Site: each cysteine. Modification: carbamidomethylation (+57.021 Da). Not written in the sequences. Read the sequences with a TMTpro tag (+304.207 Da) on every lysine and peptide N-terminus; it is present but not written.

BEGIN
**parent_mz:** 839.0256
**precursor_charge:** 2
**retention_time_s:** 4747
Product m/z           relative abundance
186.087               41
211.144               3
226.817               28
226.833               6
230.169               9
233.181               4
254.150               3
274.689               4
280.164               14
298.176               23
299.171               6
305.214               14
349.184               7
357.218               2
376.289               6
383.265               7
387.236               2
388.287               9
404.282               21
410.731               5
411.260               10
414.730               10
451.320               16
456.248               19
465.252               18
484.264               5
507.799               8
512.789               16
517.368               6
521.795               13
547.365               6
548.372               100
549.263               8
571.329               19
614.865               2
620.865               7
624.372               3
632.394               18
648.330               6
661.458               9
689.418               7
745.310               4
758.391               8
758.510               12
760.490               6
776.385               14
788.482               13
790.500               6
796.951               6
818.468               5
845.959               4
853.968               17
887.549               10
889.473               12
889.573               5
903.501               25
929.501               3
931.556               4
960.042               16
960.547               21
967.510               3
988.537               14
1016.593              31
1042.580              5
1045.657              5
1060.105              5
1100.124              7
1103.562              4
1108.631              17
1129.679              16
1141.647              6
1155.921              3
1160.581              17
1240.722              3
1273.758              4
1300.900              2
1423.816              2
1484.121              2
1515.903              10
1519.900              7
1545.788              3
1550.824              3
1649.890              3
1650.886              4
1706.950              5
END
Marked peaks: [(451.320, "y1 +K"), (548.372, "y2 +P"), (661.458, "y3 +L"), (790.500, "y4 +E"), (1273.758, "y8"), (404.282, "b1 +V"), (887.549, "b5"), (1016.593, "b6 +E"), (1129.679, "b7 +L"), (387.236, "y4-NH3++"), (376.289, "a1"), (305.214, "cleaved tag")]
Suggested sequence: VELQIELPK
Confidence: probable
Calculated mass: 1676.0370 Da
Error: -0.2 ppm
Share of listed intensity explained: 26%
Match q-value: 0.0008
Likely also present: LGHTDTLVVCDAGLPIPK/3 at m/z 838.81, with y4 758.510, b6 929.501, b7 1042.580, b8 1141.647, b9 1240.722

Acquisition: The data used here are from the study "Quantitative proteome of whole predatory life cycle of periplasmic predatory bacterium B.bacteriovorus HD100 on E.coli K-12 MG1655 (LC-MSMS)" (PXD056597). The sample analysed here came from Bdellovibrio bacteriovorus HD100. The sample: strain: HD100 and K-12 MG1655; material: cell pellet; genotype: wild type; medium: Ca/HEPES buffer. The digest was prepared with trypsin. The peptides were measured on Orbitrap Fusion Lumos.